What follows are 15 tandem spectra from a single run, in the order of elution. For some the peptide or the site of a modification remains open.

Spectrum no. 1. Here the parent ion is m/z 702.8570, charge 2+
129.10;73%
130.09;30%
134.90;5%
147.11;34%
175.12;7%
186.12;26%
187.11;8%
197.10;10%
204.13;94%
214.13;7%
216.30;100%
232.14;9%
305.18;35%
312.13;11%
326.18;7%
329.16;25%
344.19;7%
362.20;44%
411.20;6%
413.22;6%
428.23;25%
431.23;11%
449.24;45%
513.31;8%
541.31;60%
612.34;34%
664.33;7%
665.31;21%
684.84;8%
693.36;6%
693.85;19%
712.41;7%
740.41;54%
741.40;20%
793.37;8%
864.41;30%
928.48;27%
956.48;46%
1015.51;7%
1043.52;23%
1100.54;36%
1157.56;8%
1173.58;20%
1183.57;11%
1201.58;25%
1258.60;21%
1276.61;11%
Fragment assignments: y1 +K 147.11 | y2 +G 204.13 | y3 +T 305.18 | y4 +G 362.20 | y5 +S 449.24 | y7 +SQ(deam) 665.31 | y8 +Q 793.37 | y9 +A 864.41 | b2 +GR 214.13 | b3 +D 329.16 | b4 +V 428.23 | b5 +I 541.31 | b6 +A 612.34 | b7 +Q 740.41 | b9 +SQ(deam) 956.48 | b10 +S 1043.52 | b11 +G 1100.54 | b12 +T 1201.58 | b13 +G 1258.60 | y1-H2O 129.10 | y1-NH3 130.09 | y2-H2O 186.12 | y2-NH3 187.11 | y4-H2O 344.19 | y5-H2O 431.23 | y12-H2O 1173.58 | b2-NH3 197.10 | b3-NH3 312.13 | b4-NH3 411.20 | b12-H2O 1183.57 | a5 513.31 | a7 712.41 | a9 928.48 | a10 1015.51 | parent-H2O^2 693.85
Candidate: GRDVIAQSQ(deam)SGTGK
Confidence: 0.90
Next best: GRDVIAQ(deam)SQSGTGK, probability 0.05
Same sequence; the site is what is uncertain.
Formula: C56H97N19O23; Intensity explained: 83%; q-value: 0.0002

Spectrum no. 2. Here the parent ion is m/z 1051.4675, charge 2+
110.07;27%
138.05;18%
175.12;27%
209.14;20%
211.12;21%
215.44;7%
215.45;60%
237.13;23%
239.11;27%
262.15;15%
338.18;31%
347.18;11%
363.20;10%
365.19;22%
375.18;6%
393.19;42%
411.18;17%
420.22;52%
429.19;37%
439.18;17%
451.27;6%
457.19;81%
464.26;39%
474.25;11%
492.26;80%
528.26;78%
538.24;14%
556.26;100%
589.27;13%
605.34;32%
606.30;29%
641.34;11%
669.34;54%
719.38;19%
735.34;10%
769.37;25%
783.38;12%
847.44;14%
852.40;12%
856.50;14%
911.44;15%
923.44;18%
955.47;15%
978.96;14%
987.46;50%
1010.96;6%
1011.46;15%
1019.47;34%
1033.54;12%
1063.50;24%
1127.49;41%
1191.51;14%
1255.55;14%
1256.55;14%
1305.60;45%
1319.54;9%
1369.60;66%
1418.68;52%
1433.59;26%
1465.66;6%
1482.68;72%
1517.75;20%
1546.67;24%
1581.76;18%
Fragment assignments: y1 +R 175.12 | y2 +S 262.15 | y3 +T 363.20 | y4 +G 420.22 | y5 +W 606.30 | y6 +Y 769.37 | y11 1319.54 | y12 +N 1433.59 | y13 +I 1546.67 | b4 457.19 | b5 +V 556.26 | b6 +I 669.34 | b7 +N 783.38 | b8 +Q 911.44 | y5-NH3 589.27 | b4-CH4SO 393.19 | b4-H2O 439.18 | b5-CH4SO 492.26 | b5-H2O 538.24 | b6-CH4SO 605.34 | b7-CH4SO 719.38 | b8-CH4SO 847.44 | a4 429.19 | a5 528.26 | a6 641.34 | parent-CH4SO^2 1019.47 | internal THV 338.18 | internal THVI 451.27 | internal HVIN 464.26 | Imm-H 110.07
Candidate: AM(ox)THVINQGM(diox)AMYWGTSR
Confidence: 0.50
Next best: AM(ox)THVINQGMAM(diox)YWGTSR, probability 0.40
Same sequence; the site is what is uncertain.

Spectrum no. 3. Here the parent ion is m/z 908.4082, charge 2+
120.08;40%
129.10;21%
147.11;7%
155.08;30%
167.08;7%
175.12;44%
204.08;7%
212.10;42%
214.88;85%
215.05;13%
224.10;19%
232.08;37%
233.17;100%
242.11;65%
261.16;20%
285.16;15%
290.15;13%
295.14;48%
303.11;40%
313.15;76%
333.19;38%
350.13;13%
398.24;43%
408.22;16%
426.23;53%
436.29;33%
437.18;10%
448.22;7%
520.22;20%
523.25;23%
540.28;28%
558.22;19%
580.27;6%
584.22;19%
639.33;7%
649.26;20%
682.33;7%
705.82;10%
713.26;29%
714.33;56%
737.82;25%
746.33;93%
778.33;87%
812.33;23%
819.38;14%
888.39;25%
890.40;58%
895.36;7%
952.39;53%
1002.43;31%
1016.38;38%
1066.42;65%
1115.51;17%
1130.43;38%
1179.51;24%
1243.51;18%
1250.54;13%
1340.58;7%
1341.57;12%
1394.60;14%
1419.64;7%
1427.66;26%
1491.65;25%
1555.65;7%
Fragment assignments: y1 +R 175.12 | y2 +D 290.15 | y4 +M(diox)M 584.22 | y5 +E 713.26 | y6 +V 812.33 | y8 +GM(ox) 1016.38 | y9 +N 1130.43 | y10 +L 1243.51 | y14 1555.65 | y14^2 778.33 | b2 +FI 261.16 | y7-CH4SO 895.36 | y8-CH4SO 952.39 | y9-CH4SO 1066.42 | y10-CH4SO 1179.51 | y11-CH4SO 1250.54 | y13-CH4SO 1394.60 | y14-CH4SO 1491.65 | y14-CH4SO^2 746.33 | a2 233.17 | internal PGS-H2O 224.10 | internal PGS 242.11 | internal LNG 285.16 | internal PGSA 313.15 | internal PGSAL 426.23 | internal PGSALN 540.28 | Imm-F 120.08
Candidate: FIPGSALNGM(ox)VEM(diox)MDR
Confidence: 0.45
Next best: FIPGSALNGM(ox)VEMM(diox)DR, probability 0.45
Same sequence; the site is what is uncertain.

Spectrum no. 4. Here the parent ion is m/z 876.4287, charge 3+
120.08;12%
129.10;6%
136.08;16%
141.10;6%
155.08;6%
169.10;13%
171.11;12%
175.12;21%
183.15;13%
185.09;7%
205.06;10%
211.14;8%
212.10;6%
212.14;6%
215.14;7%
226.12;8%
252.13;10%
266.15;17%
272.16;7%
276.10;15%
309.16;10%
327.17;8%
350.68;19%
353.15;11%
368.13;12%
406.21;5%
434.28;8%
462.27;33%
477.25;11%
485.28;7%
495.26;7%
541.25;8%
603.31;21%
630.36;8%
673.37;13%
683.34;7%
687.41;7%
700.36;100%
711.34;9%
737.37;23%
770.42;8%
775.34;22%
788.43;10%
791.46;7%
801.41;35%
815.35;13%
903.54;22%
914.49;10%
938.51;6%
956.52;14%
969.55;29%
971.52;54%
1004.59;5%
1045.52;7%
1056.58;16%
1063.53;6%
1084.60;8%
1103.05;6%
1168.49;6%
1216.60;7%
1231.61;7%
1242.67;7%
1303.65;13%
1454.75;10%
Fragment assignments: y1 +R 175.12 | y6 687.41 | y9 +PNA 969.55 | y9^2 485.28 | y10 +S 1056.58 | y11 +C(cam) 1216.60 | y12 +S 1303.65 | b2 +GM(ox) 205.06 | b3 +Y 368.13 | Imm-Y 136.08
Candidate: GM(ox)YLTQEDVVAVSC(cam)SPNAANTILR selected as M+2
Confidence: 0.90
Next best: -
Formula: C110H181N31O39S2; Intensity explained: 16%; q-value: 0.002

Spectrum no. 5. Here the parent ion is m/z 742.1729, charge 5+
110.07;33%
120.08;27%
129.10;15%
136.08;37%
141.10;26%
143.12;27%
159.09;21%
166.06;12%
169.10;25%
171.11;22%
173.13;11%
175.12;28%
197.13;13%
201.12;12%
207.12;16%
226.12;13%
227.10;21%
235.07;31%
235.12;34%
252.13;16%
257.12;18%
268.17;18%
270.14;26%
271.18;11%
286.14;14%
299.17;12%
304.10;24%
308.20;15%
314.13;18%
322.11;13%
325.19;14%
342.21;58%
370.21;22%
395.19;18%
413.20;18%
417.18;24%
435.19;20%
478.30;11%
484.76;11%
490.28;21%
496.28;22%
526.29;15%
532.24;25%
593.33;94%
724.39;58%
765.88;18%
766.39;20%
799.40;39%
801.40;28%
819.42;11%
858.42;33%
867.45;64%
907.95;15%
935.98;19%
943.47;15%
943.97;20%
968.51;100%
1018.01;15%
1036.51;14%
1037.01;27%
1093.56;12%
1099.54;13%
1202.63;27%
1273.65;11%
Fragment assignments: y1 +R 175.12 | y4 +PAF 490.28 | y6 +PH 724.39 | y8 +PF 968.51 | y8^2 484.76 | y10 +PH 1202.63 | y11 +A 1273.65 | y15^2 867.45 | y16^2 +H 935.98 | b2 +M(ox)S 235.07 | b3 +S 322.11 | b4 +L 435.19 | b5 +P 532.24 | b8 +PLG 799.40 | b3-H2O 304.10 | b4-H2O 417.18 | internal PAT-H2O 252.13 | internal PLG 268.17 | internal PAT 270.14 | internal GLD 286.14 | internal LPP 308.20 | internal PPLGL 478.30 | internal PLGLD 496.28 | internal PPLGLD 593.33 | Imm-H 110.07 | Imm-F 120.08 | Imm-Y 136.08
Candidate: M(ox)SSLPPLGLDPATAAAYYHPSYLAPHPFPHPAFR selected as M+1
Confidence: 0.90
Next best: -
Formula: C175H249N43O45S; Intensity explained: 54%; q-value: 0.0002

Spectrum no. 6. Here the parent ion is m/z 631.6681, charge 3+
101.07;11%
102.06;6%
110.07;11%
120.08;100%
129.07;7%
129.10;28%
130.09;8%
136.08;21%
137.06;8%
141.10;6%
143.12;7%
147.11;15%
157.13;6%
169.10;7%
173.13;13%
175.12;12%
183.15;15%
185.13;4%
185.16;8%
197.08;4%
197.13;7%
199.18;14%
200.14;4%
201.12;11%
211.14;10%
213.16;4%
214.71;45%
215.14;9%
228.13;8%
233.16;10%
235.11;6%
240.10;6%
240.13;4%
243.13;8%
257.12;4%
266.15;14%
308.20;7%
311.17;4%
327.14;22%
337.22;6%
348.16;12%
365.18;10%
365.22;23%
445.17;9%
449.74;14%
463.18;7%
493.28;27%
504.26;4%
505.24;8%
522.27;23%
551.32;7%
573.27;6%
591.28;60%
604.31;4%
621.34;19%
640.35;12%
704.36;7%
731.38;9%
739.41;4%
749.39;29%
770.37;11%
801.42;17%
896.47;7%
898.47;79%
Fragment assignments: y1 +K 147.11 | y2 +W(diox) 365.18 | y4 +PE 591.28 | y5 +L 704.36 | y6 +P 801.42 | y7 +P 898.47 | y7^2 449.74 | b2 +QQ 257.12 | b5 +PPA 522.27 | b6 +V 621.34 | b7 +Q 749.39 | b8 +F 896.47 | y1-H2O 129.10 | y1-NH3 130.09 | y2-NH3 348.16 | y4-H2O 573.27 | b2-NH3 240.10 | b5-H2O 504.26 | b5-NH3 505.24 | b6-NH3 604.31 | b7-H2O 731.38 | a1 101.07 | internal PA-CO 141.10 | internal PA 169.10 | internal PL-CO 183.15 | internal VP 197.13 | internal VQ-CO 200.14 | internal PL 211.14 | internal VQ 228.13 | internal PPA 266.15 | internal PPL 308.20 | internal PPAV 365.22 | internal PEW(diox) 445.17 | internal PPAVQ 493.28 | internal PPAVQF 640.35 | Imm-E 102.06 | Imm-F 120.08
Candidate: QQPPAVQFVPPLPEW(diox)K
Confidence: 0.90
Next best: -
Formula: C90H133N21O24; Intensity explained: 70%; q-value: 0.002

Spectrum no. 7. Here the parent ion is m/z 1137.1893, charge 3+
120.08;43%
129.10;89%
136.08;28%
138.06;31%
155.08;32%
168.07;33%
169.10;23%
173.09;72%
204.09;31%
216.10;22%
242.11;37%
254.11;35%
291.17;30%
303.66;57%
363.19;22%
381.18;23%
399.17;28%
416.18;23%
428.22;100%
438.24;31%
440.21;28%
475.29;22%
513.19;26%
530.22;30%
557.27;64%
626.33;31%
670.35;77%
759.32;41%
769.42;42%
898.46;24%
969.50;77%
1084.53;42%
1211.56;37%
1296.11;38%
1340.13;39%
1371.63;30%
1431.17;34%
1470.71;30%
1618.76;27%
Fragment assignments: y3 +SGK 291.17 | y4 +H 428.22 | y5 +E 557.27 | y6 +L 670.35 | y7 +V 769.42 | y8 +E 898.46 | y9 +A 969.50 | y10 +D 1084.53 | y13 +TDA 1371.63 | y14 +V 1470.71 | y21^2 1211.56 | y26^2 1431.17 | y30^2 1618.76 | b2 +AT 173.09 | y1-H2O 129.10 | b2-H2O 155.08 | b3-H2O 242.11 | b5-H2O 416.18 | b6-H2O 530.22 | internal PA 169.10 | internal PAPD 381.18 | internal PDW 399.17 | internal PSSPA 440.21 | Imm-F 120.08 | Imm-Y 136.08
Candidate: ATSSSNPSSPAPDWYKDFVTDADAEVLEHSGK selected as M+1
Confidence: 0.90
Next best: -
Formula: C148H218N38O55; Intensity explained: 70%; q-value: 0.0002

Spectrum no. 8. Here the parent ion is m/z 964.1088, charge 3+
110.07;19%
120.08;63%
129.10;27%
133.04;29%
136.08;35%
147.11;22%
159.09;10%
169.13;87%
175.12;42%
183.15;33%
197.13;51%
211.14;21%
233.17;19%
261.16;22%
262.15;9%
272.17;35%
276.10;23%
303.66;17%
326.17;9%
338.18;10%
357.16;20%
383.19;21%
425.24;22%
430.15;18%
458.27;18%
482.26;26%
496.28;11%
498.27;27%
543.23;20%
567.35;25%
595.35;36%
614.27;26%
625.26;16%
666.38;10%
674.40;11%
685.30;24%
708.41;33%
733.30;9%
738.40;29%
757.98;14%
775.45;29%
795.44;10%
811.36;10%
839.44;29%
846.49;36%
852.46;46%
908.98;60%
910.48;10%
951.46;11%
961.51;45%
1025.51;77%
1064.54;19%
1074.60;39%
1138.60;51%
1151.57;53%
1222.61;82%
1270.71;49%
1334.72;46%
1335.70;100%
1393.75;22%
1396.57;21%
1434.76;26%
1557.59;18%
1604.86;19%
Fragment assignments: y1 +R 175.12 | y6 738.40 | y7 +T 839.44 | y8 +A 910.48 | y9 +D 1025.51 | y10 +L 1138.60 | y12 +PV 1334.72 | b6 811.36 | b10^2 625.26 | b11 +F 1396.57 | y6-CH4SO 674.40 | y7-CH4SO 775.45 | y8-CH4SO 846.49 | y9-CH4SO 961.51 | y10-CH4SO 1074.60 | y12-CH4SO 1270.71 | internal C(cam)PV 357.16 | internal PVLD 425.24 | internal PVLDA 496.28 | Imm-H 110.07 | Imm-F 120.08 | Imm-C(cam) 133.04
Candidate: MQM(diox)FQLHGDEFC(cam)PVLDATFVM(ox)VAR
Confidence: 0.25
Next best: M(diox)QMFQLHGDEFC(cam)PVLDATFVM(ox)VAR, probability 0.15
Same sequence; the site is what is uncertain.

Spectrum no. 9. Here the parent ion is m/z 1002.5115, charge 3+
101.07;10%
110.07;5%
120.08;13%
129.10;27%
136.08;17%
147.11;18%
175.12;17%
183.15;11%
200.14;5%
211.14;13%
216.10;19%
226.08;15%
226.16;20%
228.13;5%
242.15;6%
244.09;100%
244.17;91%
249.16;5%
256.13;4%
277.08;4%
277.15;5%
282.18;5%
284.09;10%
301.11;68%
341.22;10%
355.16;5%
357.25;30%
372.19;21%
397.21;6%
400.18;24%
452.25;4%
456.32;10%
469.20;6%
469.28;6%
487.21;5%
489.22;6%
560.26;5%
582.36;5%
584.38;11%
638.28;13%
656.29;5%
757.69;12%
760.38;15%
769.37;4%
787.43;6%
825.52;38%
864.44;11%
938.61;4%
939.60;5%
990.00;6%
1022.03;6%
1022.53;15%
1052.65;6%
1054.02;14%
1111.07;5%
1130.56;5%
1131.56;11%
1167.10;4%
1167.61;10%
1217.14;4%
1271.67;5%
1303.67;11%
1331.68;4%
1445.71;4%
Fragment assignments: y1 +K 147.11 | y2 +P 244.17 | y3 +L 357.25 | y4 +V 456.32 | y5 +Q 584.38 | y8 +GAI 825.52 | y9 +I 938.61 | y10 +N 1052.65 | y18^2 990.00 | y20^2 +GA 1054.02 | y22^2 +LL 1167.10 | y25^2 +SSV 1303.67 | b2 +NE 244.09 | b3 +G 301.11 | b4 +V 400.18 | b5 +S 487.21 | y1-H2O 129.10 | y2-H2O 226.16 | y14-H2O^2 787.43 | y20-CH4SO^2 1022.03 | y25-CH4SO^2 1271.67 | b2-H2O 226.08 | b3-NH3 284.09 | b5-H2O 469.20 | b7-NH3 656.29 | b8-NH3 769.37 | a2 216.10 | a4 372.19 | internal LP-CO 183.15 | internal NI-CO 200.14 | internal LP 211.14 | internal NI 228.13 | internal QL 242.15 | internal IQV 341.22 | Imm-Q 101.07 | y22^2 M+1 1167.61
Candidate: NEGVSSVLLGASNADQLM(ox)ENIGAIQVLPK + a sodium ion in place of a proton (+21.982 Da) (site open)
Confidence: 0.90
Next best: -

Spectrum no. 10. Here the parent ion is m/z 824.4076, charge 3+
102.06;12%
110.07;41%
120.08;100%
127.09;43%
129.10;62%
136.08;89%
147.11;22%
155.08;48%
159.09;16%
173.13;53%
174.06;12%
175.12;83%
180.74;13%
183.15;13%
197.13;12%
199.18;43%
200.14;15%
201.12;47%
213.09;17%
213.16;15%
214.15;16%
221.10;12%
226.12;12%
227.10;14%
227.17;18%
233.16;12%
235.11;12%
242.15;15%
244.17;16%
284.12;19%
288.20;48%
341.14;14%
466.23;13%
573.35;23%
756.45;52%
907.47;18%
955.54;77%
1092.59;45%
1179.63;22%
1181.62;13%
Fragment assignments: y1 +R 175.12 | y2 +L 288.20 | y4 +VW 573.35 | y8 955.54 | y9 +H 1092.59 | b2 +GP 155.08 | b3 +E 284.12 | a2 127.09 | internal VT-CO 173.13 | internal VT 201.12 | internal PE 227.10 | internal PEN 341.14 | Imm-E 102.06 | Imm-H 110.07 | Imm-Y 136.08 | Imm-W 159.09
Candidate: GPENIM(ox)VTEYVEHGPLDVWLR selected as M+1
Confidence: 0.90
Next best: -
Formula: C111H168N28O34S; Intensity explained: 55%; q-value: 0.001

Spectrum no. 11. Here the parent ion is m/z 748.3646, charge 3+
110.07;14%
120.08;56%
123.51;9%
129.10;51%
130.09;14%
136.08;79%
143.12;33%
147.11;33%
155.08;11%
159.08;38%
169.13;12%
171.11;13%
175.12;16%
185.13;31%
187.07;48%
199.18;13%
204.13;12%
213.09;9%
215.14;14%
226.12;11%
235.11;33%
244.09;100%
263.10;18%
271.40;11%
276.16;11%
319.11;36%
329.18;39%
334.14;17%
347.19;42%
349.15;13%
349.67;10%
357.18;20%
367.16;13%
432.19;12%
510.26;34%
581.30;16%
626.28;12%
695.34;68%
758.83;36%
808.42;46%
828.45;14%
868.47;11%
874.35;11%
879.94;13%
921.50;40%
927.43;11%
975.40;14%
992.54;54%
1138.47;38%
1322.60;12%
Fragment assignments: y1 +K 147.11 | y2 +E 276.16 | y3 +A 347.19 | y4 +Y 510.26 | y5 +A 581.30 | y6 +N 695.34 | y7 +L 808.42 | y8 +L 921.50 | y9 +A 992.54 | b2 +DA 187.07 | b3 +G 244.09 | b4 +I 357.18 | b9 874.35 | b10 +T 975.40 | b11 +Y 1138.47 | b13 +LA 1322.60 | y1-H2O 129.10 | y1-NH3 130.09 | y3-H2O 329.18 | a2 159.08 | internal GI-CO 143.12 | internal PG 155.08 | internal GI 171.11 | internal LA 185.13 | internal PD 213.09 | internal AY 235.11 | internal NAY 349.15 | internal PGPD 367.16 | Imm-Y 136.08
Candidate: DAGIEPGPDTYLALLNAYAEK with a sodium ion in place of a proton (+21.982 Da) (unlocalised)
Confidence: 0.90
Next best: -

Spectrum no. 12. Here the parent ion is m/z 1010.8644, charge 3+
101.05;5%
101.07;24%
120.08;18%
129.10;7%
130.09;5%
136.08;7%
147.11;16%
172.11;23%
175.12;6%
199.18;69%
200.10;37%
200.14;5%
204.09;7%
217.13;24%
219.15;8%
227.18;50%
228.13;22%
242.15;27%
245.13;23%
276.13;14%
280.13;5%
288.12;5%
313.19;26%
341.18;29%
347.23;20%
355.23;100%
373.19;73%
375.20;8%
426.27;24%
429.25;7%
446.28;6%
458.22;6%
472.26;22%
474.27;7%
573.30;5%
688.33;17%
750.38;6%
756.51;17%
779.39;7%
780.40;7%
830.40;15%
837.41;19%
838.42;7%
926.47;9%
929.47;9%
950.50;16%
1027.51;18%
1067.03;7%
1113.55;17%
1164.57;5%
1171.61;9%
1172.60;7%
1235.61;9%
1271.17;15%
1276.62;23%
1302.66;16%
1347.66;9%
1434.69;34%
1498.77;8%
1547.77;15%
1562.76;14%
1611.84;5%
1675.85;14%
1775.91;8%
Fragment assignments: y1 +K 147.11 | y3 +TV 347.23 | y7 779.39 | y8 +F 926.47 | y9 +T 1027.51 | y10 +H 1164.57 | y11 +A 1235.61 | y14 +NNV 1562.76 | y15 +L 1675.85 | y15^2 838.42 | y20^2 1067.03 | y24^2 1302.66 | b2 +LI 227.18 | b3 +Q 355.23 | b4 +A 426.27 | y1-H2O 129.10 | y1-NH3 130.09 | y11-CH4SO 1171.61 | y14-CH4SO 1498.77 | y15-CH4SO 1611.84 | a2 199.18 | internal AAV 242.15 | internal TDA 288.12 | internal IQA 313.19 | internal PFQ 373.19 | internal FQV 375.20 | internal PFQV 472.26 | internal PFQVT 573.30 | internal PFQVTD 688.33 | Imm-Q 101.07 | Imm-F 120.08 | y7 M+1 780.40
Candidate: LIQAPFQVTDAAVLNNVAHTFGLM(ox)DTVK selected as M+1
Confidence: 0.90
Next best: -
Formula: C136H217N35O41S; Intensity explained: 59%; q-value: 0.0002

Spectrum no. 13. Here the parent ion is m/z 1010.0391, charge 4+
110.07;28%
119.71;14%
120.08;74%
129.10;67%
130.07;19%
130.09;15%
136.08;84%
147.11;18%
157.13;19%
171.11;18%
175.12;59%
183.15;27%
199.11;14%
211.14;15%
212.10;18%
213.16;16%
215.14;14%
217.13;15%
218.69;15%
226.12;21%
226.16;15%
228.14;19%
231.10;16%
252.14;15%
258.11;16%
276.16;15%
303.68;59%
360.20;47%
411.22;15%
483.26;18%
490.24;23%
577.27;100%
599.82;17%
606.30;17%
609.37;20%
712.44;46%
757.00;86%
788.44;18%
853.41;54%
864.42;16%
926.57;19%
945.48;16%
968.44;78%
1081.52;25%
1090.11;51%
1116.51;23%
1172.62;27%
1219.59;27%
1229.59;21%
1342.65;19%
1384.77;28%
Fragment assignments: y1 +R 175.12 | y4 +SNN 490.24 | y5 +S 577.27 | y7 +YI 853.41 | y8 +D 968.44 | y9 +L 1081.52 | y11 +NF 1342.65 | b2 +KP 226.16 | b4 +QE 483.26 | b19^2 1090.11 | y10-NH3^2 606.30 | internal PI-CO 183.15 | internal PI 211.14 | internal PQ 226.12 | internal LN 228.14 | internal QE 258.11 | Imm-H 110.07 | Imm-F 120.08 | Imm-Y 136.08
Candidate: KPQEPPISLLLLLQNQHTQPFASLNFLDYISSNNR selected as M+1
Confidence: 0.90
Next best: -
Formula: C183H287N49O54; Intensity explained: 48%; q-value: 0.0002

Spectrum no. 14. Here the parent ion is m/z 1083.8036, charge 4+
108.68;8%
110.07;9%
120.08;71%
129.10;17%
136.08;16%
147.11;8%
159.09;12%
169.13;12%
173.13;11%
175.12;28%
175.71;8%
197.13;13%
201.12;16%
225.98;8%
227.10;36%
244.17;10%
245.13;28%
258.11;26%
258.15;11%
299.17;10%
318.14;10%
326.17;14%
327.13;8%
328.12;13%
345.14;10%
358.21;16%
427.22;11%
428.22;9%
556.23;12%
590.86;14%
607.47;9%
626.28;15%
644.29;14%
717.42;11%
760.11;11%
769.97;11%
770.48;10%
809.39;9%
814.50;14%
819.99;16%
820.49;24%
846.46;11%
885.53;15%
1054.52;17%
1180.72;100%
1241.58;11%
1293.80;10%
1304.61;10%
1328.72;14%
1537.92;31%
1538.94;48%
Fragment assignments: y1 +K 147.11 | y2 +P 244.17 | y7 814.50 | y8 +A 885.53 | y11 +PVV 1180.72 | y11^2 590.86 | y12 +L 1293.80 | y14 +PF 1537.92 | y15^2 +T 819.99 | b3 +GIQ 299.17 | b4 +E 428.22 | b6 +SE 644.29 | b12 1304.61 | y1-H2O 129.10 | b6-H2O 626.28 | internal PEV 326.17 | internal QES-H2O 327.13 | internal PDD 328.12 | internal QES 345.14 | internal PFL 358.21 | internal PEVT 427.22 | internal PDDVE 556.23 | Imm-F 120.08 | y15^2 M+1 820.49 | y14 M+1 1538.94
Candidate: GIQESEPEVTSFFPEPDDVESLM(ox)ITPFLPVVAFGRPLPK selected as M+1
Confidence: 0.85
Next best: -
Formula: C200H304N44O61S; Intensity explained: 59%; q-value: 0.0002

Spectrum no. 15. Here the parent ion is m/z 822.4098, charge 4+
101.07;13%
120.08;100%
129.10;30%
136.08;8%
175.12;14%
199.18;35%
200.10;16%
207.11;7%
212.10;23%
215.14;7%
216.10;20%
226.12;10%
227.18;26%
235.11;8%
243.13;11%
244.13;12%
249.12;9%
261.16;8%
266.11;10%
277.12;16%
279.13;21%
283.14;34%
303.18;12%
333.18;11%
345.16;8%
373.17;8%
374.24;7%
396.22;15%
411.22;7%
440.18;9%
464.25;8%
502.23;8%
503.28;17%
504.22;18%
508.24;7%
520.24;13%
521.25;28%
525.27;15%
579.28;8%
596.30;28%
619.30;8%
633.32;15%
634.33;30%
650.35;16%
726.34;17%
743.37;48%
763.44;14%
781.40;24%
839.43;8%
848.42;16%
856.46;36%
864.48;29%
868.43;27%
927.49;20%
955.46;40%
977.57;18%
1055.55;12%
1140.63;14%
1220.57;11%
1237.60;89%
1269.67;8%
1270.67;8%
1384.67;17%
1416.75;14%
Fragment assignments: y1 +R 175.12 | y2 +Q 303.18 | y3 +W(diox) 521.25 | y4 +L 634.33 | y5 +F 781.40 | y6 +S 868.43 | y7 +S 955.46 | y10 +PGQ 1237.60 | y10^2 619.30 | y11 +F 1384.67 | b2 +NP 212.10 | b3 +A 283.14 | b4 +L 396.22 | b5 +E 525.27 | b6 +A 596.30 | b7 +F 743.37 | b8 +L 856.46 | b9 +A 927.49 | b10 +Q 1055.55 | y3-NH3 504.22 | y10-NH3 1220.57 | b3-NH3 266.11 | b5-NH3 508.24 | b6-NH3 579.28 | b7-NH3 726.34 | b8-NH3 839.43 | internal AQ 200.10 | internal FS-CO 207.11 | internal LE-CO 215.14 | internal SQ 216.10 | internal FS 235.11 | internal LE 243.13 | internal DK 244.13 | internal FL 261.16 | internal EDK 373.17 | internal PALE 411.22 | internal EDKF 520.24 | Imm-Q 101.07 | Imm-F 120.08
Candidate: NPALEAFLAQFSQLEDKFPGQSSFLW(diox)QR
Confidence: 0.90
Next best: -
Formula: C151H220N38O45; Intensity explained: 69%; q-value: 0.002

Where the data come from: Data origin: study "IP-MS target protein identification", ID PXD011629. Conditions of this sample: material: SDS-PAGE gel band of immunoprecipitate; treatment: immunoprecipitation with monoclonal antibody; extract: antibody pull-down, in-gel digest. Proteins were proteolysed with trypsin. Fragment ions were generated by HCD.